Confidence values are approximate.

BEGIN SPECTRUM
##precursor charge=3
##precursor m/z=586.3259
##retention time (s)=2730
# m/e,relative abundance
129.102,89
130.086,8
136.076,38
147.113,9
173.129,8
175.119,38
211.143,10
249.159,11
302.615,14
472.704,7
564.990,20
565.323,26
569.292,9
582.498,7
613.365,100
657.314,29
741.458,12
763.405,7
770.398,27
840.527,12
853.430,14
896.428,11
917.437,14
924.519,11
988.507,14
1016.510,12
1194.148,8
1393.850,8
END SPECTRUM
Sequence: REELEIM[Oxidation]VKPLLDR - fairly high, 90%
Formula: C76H133N21O24S; Theoretical neutral mass: 1755.9553 Da; Mass error: +0.3 ppm; Matched intensity: 55%; Bonds covered: 6 of 13; Organism: Aspergillus brasiliensis; Precursor neutral mass: 1755.956 Da; Residues the ladder does not order: R1-E5, P10-D13
Fragment annotation: 175.119 is y1, 613.365 is y5, 741.458 is y6, 840.527 is y7, 657.314 is b5, 770.398 is b6, 917.437 is b7, 1016.510 is b8, 988.507 is a8, 564.990 is precursor-64^3, 211.143 is int PL, 565.323 is precursor-64^3 M+1

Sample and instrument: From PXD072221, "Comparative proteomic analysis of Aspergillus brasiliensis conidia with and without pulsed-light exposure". Species of origin: Aspergillus brasiliensis CBS 101740. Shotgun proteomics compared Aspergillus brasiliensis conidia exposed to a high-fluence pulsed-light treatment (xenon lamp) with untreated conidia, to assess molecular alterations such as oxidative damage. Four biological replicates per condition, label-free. Sample conditions: strain: CBS 101740; material: conidia; treatment: untreated control; dose: 0 J/cm2. Proteolytic enzyme: trypsin. What were the spectra measured on? Q Exactive HF.